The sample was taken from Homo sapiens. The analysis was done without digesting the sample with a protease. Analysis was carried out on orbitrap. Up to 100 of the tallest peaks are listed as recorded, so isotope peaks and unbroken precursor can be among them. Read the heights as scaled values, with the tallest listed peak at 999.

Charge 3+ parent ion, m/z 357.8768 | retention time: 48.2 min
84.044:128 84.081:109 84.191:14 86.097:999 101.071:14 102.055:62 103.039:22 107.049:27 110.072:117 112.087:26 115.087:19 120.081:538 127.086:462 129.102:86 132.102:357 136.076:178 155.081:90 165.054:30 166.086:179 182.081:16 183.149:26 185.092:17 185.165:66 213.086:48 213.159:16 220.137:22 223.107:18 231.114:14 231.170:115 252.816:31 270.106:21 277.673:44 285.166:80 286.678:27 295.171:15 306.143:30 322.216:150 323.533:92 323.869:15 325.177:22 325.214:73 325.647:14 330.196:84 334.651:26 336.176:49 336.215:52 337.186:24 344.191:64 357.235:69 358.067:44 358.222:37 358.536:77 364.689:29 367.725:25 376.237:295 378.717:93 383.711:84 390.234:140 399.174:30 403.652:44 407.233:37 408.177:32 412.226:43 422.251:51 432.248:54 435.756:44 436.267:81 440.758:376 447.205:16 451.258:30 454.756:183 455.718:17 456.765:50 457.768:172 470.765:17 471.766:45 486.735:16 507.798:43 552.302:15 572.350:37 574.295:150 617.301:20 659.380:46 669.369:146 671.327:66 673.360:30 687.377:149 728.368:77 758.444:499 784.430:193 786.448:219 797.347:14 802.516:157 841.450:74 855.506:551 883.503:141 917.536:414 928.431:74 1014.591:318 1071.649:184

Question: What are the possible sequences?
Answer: GPDSRSKIVL - 0.99

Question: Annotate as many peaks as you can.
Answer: 84.081 = K-NH3 immonium, 86.097 = L/I immonium, 112.087 = R-NH3 immonium, 127.086 = a2, 132.102 = y1, 155.081 = b2, 213.159 = y2-H2O, 231.170 = y2, 270.106 = b3, 364.689 = b7^2+, 412.226 = b8-H2O^2+, 470.765 = b9^2+, 507.798 = y9^2+, 728.368 = b7, 802.516 = y7, 841.450 = b8, 917.536 = y8, 1014.591 = y9